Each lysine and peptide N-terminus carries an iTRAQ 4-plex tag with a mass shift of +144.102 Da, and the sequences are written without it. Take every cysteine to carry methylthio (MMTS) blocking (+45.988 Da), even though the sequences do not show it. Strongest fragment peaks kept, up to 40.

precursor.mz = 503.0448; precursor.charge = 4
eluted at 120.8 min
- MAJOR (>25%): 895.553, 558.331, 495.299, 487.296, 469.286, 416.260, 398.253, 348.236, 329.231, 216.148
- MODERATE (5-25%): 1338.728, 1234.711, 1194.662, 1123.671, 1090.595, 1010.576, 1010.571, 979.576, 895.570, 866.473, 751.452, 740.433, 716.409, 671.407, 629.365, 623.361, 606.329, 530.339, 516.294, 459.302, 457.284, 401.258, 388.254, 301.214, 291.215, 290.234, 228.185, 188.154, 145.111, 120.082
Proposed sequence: ALSAALSQIDKQFGK [99%]
Mods: only the fixed ones
Intensity explained: 80%
Backbone bonds with an ion: 13 of 14
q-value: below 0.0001
Species: Acidithiobacillus ferrooxidans
Precursor neutral mass: 2008.150 Da
Residues the ladder does not order: S7-Q8
Identified fragments: 120.082 is immonium F, 188.154 is a1, 216.148 is b1, 291.215 is y1, 329.231 is b2, 348.236 is y2, 398.253 is b3-18, 401.258 is internal KQ, 416.260 is b3, 459.302 is a4, 469.286 is b4-18, 487.296 is b4, 495.299 is y3, 530.339 is a5, 558.331 is b5, 606.329 is y4-17, 623.361 is y4, 629.365 is internal QIDK, 671.407 is b6, 740.433 is b7-18, 895.553 is y5, 1010.576 is y6, 1123.671 is y7, 1234.711 is y8-17, 1338.728 is y9

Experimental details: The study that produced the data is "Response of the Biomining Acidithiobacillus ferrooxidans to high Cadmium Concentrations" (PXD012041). The biological source of the sample is Acidithiobacillus ferrooxidans ATCC 53993. The sample: strain: ATCC 53993; material: cells; itraq mix: control (114), adapted to 100 mM CdSO4 (115), 60 min shock in 75 mM CdSO4 (116). Enzyme used for proteolysis: trypsin. The instrument in this experiment was TripleTOF 5600.